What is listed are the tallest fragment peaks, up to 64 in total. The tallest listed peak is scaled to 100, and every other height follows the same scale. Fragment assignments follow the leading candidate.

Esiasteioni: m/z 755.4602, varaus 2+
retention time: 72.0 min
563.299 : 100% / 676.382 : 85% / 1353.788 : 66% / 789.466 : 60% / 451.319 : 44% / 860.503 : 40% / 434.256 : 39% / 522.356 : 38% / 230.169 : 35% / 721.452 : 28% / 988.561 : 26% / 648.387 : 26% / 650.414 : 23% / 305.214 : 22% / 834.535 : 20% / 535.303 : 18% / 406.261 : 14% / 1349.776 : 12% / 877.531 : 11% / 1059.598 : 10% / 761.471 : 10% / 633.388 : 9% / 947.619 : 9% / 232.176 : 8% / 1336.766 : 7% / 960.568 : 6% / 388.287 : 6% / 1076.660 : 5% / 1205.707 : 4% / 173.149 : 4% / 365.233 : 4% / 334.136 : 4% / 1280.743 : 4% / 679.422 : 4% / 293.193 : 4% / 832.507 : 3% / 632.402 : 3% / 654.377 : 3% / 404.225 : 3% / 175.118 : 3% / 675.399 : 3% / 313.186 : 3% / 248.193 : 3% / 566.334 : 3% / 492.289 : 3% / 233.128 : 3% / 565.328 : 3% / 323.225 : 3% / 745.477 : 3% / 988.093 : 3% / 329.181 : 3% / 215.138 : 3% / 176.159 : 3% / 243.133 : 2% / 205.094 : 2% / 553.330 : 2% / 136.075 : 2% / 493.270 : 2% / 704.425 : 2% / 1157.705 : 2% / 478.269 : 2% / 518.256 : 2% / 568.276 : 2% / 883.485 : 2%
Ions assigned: y(1) = 451.32; y(2) = 522.36; y(3) = 650.41; y(4) = 721.45; y(5) = 834.54; y(6) = 947.62; y(7) = 1076.66; b(1) = 434.26; b(2) = 563.30; b(3) = 676.38; b(4) = 789.47; b(5) = 860.50; b(6) = 988.56; b(7) = 1059.60; y(3)-H2O = 632.40; y(3)-NH3 = 633.39; y(4)-NH3 = 704.43; a(1) = 406.26; a(2) = 535.30; a(3) = 648.39; a(4) = 761.47; a(5) = 832.51; a(6) = 960.57; int EI-CO = 215.14; int EI = 243.13; int LAQ = 313.19; cleaved tag = 305.21
Suggested sequence: [+304.2071]-EEILAQAK[+304.2071], 99%
Modified residues: a TMTpro tag on the N-terminus and a TMTpro tag on K8 | Chemical formula: C55[13C]14H118N12[15N]4O20 | Mass error: -0.1 ppm | Bond coverage: 7 of 7 | Protein's organism: Mus musculus | Precursor neutral mass: 1508.906 Da | Residues whose order the peaks leave open: none

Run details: Taxon: Mus musculus. Conditions of this sample: material: chondrocytes; extract: total protein (unenriched); fraction: 02. The proteins were cleaved with trypsin. MS instrument: Orbitrap Fusion Lumos.